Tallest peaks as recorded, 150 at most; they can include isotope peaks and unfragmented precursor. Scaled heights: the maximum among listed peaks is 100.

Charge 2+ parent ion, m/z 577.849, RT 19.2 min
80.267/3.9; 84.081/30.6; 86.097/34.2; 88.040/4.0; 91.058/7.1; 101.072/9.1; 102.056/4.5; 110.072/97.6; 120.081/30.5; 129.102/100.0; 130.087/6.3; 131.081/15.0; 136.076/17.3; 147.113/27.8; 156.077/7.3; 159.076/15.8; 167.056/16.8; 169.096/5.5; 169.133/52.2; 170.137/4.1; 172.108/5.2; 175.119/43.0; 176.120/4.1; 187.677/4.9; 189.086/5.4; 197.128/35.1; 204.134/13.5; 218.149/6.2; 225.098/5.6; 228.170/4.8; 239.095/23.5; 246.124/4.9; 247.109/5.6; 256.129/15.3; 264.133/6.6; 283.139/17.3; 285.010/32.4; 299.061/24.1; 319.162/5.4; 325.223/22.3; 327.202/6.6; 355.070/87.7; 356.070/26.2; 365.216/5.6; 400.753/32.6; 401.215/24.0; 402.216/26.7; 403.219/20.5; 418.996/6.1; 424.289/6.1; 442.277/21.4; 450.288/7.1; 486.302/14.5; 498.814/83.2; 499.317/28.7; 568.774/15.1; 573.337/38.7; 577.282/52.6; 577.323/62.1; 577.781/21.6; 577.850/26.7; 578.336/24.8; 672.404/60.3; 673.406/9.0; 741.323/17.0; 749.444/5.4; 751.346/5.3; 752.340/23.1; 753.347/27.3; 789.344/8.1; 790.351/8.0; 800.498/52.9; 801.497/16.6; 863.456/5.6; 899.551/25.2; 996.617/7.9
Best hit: SAPVKVSPTLR (99%)
Chemical formula: C51H91N15O15
Calculated mass: 1153.6819 Da
Share of listed intensity explained: 34%
From protein: D-alanyl-D-alanine serine-type carboxypeptidase CrbA (crbA, A0A0H3C8K5)
Measured neutral mass: 1153.683 Da
Order not fixed by the main ion series: S1-A2, P8-L10
Fragment matches: y1 (175.119); y4 (486.302); y5 (573.337); y6 (672.404); y7 (800.498); y7(2+) (400.753); y8(2+) (450.288); y9 (996.617); y9(2+) (498.814); b2 (159.076); b3 (256.129); a2 (131.081); precursor(2+) (577.850); int. PVK (325.223); int. PVKV (424.289); imm. K-NH3 (84.081); imm. L/I (86.097); y1 13C (176.120); y9(2+) 13C (499.317); y6 13C (673.406); y7 13C (801.497)

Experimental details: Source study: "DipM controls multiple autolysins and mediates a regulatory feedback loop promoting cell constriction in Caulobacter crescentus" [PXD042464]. The sample comes from Caulobacter vibrioides. Conditions of this sample: strain: NA1000 derivative; material: cells; extract: anti-FLAG co-immunoprecipitation after formaldehyde crosslinking. Protease: trypsin. The fragmentation method was HCD, and the measurements were made on Q Exactive Plus.